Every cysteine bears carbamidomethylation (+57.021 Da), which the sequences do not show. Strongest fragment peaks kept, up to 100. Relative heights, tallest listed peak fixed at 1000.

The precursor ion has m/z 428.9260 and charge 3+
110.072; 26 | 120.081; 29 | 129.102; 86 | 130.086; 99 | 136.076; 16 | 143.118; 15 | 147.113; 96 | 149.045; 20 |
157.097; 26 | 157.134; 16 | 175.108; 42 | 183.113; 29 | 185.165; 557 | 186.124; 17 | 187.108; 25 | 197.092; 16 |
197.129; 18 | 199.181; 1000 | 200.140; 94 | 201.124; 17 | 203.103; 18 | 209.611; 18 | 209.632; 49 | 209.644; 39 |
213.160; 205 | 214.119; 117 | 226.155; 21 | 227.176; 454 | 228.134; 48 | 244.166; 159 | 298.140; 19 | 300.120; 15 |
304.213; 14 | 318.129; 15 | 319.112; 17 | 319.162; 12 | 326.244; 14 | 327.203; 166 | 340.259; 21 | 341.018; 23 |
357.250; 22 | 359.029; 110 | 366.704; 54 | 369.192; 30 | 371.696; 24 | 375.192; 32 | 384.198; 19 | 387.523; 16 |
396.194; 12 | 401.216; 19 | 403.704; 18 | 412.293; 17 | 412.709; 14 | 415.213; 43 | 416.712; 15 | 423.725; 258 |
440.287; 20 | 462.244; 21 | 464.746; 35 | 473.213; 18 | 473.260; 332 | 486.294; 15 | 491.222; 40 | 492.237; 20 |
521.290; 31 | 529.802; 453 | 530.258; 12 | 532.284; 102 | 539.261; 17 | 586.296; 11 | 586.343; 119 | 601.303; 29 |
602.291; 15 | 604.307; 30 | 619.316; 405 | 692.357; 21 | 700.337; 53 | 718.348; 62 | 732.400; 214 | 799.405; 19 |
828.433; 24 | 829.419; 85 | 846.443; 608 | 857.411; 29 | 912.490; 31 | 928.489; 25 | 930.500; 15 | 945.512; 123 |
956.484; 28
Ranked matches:
#1 LLLVNLSGRGDK (0.99)
Modifications: none
Mass error: +0.0 ppm
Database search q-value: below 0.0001
Protein: Tryptophan synthase beta chain (trpB, Q0K8H5)
Peak annotations:
m/z 147.113: y1
m/z 319.162: y3
m/z 532.284: y5
m/z 619.316: y6
m/z 732.400: y7
m/z 366.704: y7++
m/z 846.443: y8
m/z 423.725: y8++
m/z 945.512: y9
m/z 473.260: y9++
m/z 529.802: y10++
m/z 586.343: y11++
m/z 227.176: b2
m/z 340.259: b3
m/z 129.102: y1-H2O
m/z 130.086: y1-NH3
m/z 601.303: y6-H2O
m/z 602.291: y6-NH3
m/z 828.433: y8-H2O
m/z 829.419: y8-NH3
m/z 415.213: y8-NH3++
m/z 928.489: y9-NH3
m/z 464.746: y9-NH3++
m/z 521.290: y10-NH3++
m/z 199.181: a2
m/z 183.113: int. LS-H2O
m/z 185.165: int. LV-CO
m/z 186.124: int. VN-CO
m/z 200.140: int. NL-CO
m/z 201.124: int. LS
m/z 213.160: int. LV
m/z 214.119: int. VN
m/z 228.134: int. NL
m/z 326.244: int. LLV
m/z 327.203: int. LVN
m/z 440.287: int. LLVN

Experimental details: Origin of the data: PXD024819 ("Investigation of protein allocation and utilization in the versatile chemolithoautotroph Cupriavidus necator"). The sample analysed here came from Cupriavidus necator H16. Sample conditions: strain: H16 (DSM 428); genome: GCA_000009285.2; material: whole cells; setting: chemostat steady state; medium: minimal medium, ammonium limitation (fructose carbon source); dilution rate: 0.25 per hour. For digestion, trypsin was used. Instrument used: Q Exactive HF. Fragmentation used: HCD.